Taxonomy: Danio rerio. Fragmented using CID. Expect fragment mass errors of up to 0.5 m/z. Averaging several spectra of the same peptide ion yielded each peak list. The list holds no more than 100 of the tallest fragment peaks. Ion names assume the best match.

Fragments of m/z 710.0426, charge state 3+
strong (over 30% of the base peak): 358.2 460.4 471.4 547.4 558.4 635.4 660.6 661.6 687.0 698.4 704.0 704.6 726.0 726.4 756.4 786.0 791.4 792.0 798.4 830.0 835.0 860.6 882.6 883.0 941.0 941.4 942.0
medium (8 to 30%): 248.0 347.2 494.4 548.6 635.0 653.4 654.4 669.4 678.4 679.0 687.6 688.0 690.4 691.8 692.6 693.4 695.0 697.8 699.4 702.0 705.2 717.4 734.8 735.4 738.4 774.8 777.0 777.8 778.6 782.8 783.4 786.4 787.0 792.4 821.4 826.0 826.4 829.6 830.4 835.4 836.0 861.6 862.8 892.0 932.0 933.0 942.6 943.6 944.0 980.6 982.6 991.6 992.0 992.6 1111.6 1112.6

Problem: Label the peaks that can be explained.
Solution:
* 347.2 = y3
* 358.2 = b3
* 460.4 = y4
* 471.4 = b4
* 547.4 = y5
* 548.6 = y5 13C
* 558.4 = b5
* 635.0 = b12^2
* 660.6 = y6
* 661.6 = y6 13C
* 669.4 = b13-H2O^2
* 678.4 = b13^2
* 687.0 = y13^2
* 726.0 = b14-H2O^2
* 738.4 = b7-H2O
* 756.4 = b7
* 786.0 = y15^2
* 791.4 = b15^2
* 826.0 = b16-H2O^2
* 829.6 = y16^2
* 835.0 = b16^2
* 860.6 = y8
* 861.6 = y8 13C
* 882.6 = b17-H2O^2
* 941.4 = b18^2
* 943.6 = y18^2
* 982.6 = b19-H2O^2
* 991.6 = b19^2

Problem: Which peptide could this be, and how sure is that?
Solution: NQDLSPTPSEQASILSLVTK
Confidence: confident

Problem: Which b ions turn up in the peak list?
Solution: b3, b4, b5, b7, b12, b13, b15, b16, b18 and b19.